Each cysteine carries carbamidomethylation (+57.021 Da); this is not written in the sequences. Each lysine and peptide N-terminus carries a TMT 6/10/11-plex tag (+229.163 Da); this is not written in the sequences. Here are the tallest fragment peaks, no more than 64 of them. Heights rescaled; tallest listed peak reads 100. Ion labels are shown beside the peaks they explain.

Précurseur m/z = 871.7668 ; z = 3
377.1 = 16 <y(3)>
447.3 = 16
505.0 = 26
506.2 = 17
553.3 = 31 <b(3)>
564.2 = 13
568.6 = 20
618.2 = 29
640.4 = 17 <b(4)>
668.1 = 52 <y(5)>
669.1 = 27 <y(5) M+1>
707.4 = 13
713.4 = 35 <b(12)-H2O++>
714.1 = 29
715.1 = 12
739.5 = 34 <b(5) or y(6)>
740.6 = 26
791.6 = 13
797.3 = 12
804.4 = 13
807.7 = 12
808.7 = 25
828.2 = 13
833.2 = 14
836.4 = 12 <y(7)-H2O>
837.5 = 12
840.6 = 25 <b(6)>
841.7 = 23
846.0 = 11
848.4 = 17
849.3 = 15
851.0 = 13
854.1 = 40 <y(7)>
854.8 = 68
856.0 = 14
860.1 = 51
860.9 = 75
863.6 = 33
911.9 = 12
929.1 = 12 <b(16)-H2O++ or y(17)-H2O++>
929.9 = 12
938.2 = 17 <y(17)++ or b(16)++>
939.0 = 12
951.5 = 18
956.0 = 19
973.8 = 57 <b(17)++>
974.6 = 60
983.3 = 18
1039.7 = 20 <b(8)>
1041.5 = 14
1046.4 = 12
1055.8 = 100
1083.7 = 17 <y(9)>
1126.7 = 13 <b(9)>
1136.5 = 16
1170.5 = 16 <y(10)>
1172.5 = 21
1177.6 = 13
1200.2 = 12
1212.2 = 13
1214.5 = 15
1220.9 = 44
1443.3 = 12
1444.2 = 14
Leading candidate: PLISVTAQSSTESTQDAYQDSR
Assignment confidence: very strong
Next best: none
Mass error: +0.7 ppm; Intensity explained: 29%; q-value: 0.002; Residues whose order the peaks leave open: P1-I3, V5-T6, A7-Q8, S10-E12, T14-Q15, D16-A17, Y18-Q19, D20-R22

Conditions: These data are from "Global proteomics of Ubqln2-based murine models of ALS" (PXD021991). Species listed for the study: Homo sapiens and Mus musculus. Experimental condition: material: hippocampus; tmt channels: Ubqln2 knockout and wild type littermates mixed; method: TMT10-plex SPS-MS3, Orbitrap Fusion; fraction: 10. Protein cleavage by trypsin. Acquired with CID fragmentation. Low-resolution MS/MS; allow 0.5 m/z on fragment masses.